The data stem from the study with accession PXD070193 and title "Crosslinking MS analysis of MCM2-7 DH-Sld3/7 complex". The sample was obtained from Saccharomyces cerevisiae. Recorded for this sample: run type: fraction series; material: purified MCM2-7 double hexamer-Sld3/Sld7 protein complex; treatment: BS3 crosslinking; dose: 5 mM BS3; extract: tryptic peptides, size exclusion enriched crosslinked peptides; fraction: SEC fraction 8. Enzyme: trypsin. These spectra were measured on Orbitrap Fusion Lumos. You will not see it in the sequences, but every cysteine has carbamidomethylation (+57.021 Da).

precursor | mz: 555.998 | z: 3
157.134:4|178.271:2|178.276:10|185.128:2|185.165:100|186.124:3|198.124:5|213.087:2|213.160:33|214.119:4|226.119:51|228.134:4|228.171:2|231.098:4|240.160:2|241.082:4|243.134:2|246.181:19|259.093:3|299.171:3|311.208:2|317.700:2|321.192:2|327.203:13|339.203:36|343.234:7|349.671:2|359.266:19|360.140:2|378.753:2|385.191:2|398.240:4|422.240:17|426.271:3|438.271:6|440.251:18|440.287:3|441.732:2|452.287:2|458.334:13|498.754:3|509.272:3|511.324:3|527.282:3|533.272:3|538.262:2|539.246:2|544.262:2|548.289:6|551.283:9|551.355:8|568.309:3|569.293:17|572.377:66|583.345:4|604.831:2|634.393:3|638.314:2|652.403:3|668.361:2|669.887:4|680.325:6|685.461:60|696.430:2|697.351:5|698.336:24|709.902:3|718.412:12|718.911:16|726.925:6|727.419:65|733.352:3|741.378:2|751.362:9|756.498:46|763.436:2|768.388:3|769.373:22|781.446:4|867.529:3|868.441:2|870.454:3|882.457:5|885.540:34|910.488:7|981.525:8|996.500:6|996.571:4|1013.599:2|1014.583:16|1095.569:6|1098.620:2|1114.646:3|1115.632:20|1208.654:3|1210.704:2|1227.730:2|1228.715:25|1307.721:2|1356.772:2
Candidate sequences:
* VIPQLTQ[+0.9840]EAINVIVK 99%
PTMs: deamidation on Q7
Chemical formula: C76H132N18O23
Matched intensity: 82%
Backbone bonds with an ion: 12 of 14
Taxon: Saccharomyces cerevisiae
Residues whose order the peaks leave open: V1-I2, V14-K15
Marked peaks: internal AI-CO = 157.134; internal AI = 185.128; a(2) = 185.165; internal NV-CO = 186.124; internal PQ-CO = 198.124; internal TQ[+0.9840]-H2O = 213.087; b(2) = 213.160; internal NV = 214.119; internal PQ = 226.119; internal IN = 228.134; y(2)-H2O = 228.171; internal TQ[+0.9840] = 231.098; internal Q[+0.9840]E-H2O = 241.082; y(2) = 246.181; internal Q[+0.9840]E = 259.093; internal AIN = 299.171; internal INV = 327.203; internal IPQ = 339.203; y(6)(2+) = 343.234; y(3) = 359.266; internal TQ[+0.9840]E = 360.140; y(7)(2+) = 378.753; internal AINV = 398.240; internal NVIV = 426.271; b(4) = 438.271; internal PQLT = 440.251; internal INVI = 440.287; internal IPQL = 452.287; y(4) = 458.334; b(5) = 551.355; internal PQLTQ[+0.9840] = 569.293; y(5) = 572.377; b(6)-H2O = 634.393; b(6) = 652.403; y(12)-H2O(2+) = 669.887; y(6) = 685.461; internal PQLTQ[+0.9840]E = 698.336; y(13)-H2O(2+) = 718.412; y(13)-NH3(2+) = 718.911; y(13)(2+) = 727.419; y(7) = 756.498; b(7)-H2O = 763.436; b(7) = 781.446; y(8)-H2O = 867.529; y(8) = 885.540; b(8) = 910.488; b(9) = 981.525; y(9)-H2O = 996.571; y(9) = 1014.583; y(10) = 1115.632; b(11) = 1208.654; y(11)-H2O = 1210.704; y(11) = 1228.715; b(12) = 1307.721; y(12) = 1356.772